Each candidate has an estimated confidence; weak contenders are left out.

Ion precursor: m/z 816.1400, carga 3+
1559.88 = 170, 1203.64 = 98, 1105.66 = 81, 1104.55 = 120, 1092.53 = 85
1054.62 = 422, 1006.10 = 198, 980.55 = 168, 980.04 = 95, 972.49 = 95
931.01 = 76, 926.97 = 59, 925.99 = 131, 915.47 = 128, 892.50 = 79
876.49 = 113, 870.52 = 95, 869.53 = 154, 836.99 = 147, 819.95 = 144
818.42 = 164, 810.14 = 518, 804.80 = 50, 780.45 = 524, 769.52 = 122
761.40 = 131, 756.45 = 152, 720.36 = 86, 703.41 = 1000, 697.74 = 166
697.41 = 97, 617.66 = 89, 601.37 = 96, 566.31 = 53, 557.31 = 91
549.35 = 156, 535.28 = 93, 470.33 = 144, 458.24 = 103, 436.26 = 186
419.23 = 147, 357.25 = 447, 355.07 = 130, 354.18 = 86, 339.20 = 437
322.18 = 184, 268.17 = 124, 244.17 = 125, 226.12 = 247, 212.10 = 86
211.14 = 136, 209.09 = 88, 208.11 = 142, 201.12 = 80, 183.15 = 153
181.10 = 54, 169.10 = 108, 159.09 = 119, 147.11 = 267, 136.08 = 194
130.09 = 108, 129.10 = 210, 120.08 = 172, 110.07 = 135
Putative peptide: QPLPPLQIPQQTAQHSIVLPLK (confidence 90%)
Chemical formula: C113H188N30O30
Matched intensity: 64%
Bond coverage: 9 of 21
From protein: Protein transport protein Sec31A (SEC31A, O94979)
Protein positions: 363-384
Protein's organism: Homo sapiens
Precursor neutral mass: 2445.398 Da
Order not shown by the fragments: Q1-P2, P5-Q7, P9-H15, S16-V18, P20-L21
Peak annotations:
ion	m/z
y1	147.11
y3	357.25
y4	470.33
y7	769.52
y14	1559.88
y14(2+)	780.45
y15(2+)	836.99
y18(2+)	1006.10
y19(2+)	1054.62
y19(3+)	703.41
b2	226.12
b3	339.20
b4	436.26
y1-H2O	129.10
y1-NH3	130.09
y16-NH3(2+)	892.50
b2-H2O	208.11
b2-NH3	209.09
b3-NH3	322.18
b4-NH3	419.23
b7-H2O	756.45
b18-H2O(2+)	980.04
b18-NH3(2+)	980.55
precursor-H2O(3+)	810.14
int PL-CO	183.15
int SI	201.12
int PL	211.14
int PQQ	354.18
imm. H	110.07

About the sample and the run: Species sampled: Homo sapiens. Fragmentation method: HCD.